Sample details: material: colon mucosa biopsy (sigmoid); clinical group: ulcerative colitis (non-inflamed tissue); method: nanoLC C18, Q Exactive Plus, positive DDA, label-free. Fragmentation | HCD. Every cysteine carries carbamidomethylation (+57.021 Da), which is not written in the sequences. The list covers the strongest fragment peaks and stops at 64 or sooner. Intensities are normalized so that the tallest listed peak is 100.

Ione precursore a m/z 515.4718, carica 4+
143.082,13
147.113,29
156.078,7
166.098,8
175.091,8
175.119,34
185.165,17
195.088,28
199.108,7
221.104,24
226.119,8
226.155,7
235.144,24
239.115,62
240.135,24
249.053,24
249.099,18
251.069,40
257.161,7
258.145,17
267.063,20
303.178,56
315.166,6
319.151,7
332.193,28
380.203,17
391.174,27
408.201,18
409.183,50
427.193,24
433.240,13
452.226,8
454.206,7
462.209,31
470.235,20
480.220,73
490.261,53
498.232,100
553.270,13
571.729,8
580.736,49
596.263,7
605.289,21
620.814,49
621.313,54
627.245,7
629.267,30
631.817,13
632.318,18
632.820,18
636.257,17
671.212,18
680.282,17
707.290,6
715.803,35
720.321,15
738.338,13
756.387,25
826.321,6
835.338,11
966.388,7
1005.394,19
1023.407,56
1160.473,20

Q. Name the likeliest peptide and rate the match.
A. HTSTAMAAQHGMDDDGTGQK (99%)

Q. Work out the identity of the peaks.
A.
* 143.082 = internal AA
* 147.113 = y1
* 195.088 = internal HG
* 221.104 = b2-H2O
* 239.115 = b2
* 257.161 = y2-H2O
* 258.145 = y2-NH3
* 315.166 = y3-NH3
* 332.193 = y3
* 408.201 = internal AAQH
* 409.183 = b4-H2O
* 427.193 = b4
* 433.240 = y4
* 470.235 = a5
* 480.220 = b5-H2O
* 490.261 = y5
* 498.232 = b5
* 571.729 = y11-H2O++
* 580.736 = y11++
* 605.289 = y6
* 629.267 = b6
* 636.257 = y12-NH3++
* 680.282 = y13++
* 707.290 = y14-NH3++
* 715.803 = y14++
* 720.321 = y7
* 835.338 = y8
* 966.388 = y9
* 1005.394 = y10-H2O
* 1023.407 = y10
* 1160.473 = y11

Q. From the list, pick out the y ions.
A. y1, y3, y4, y5, y6, y7, y8, y9, y10, y11, y13 and y14.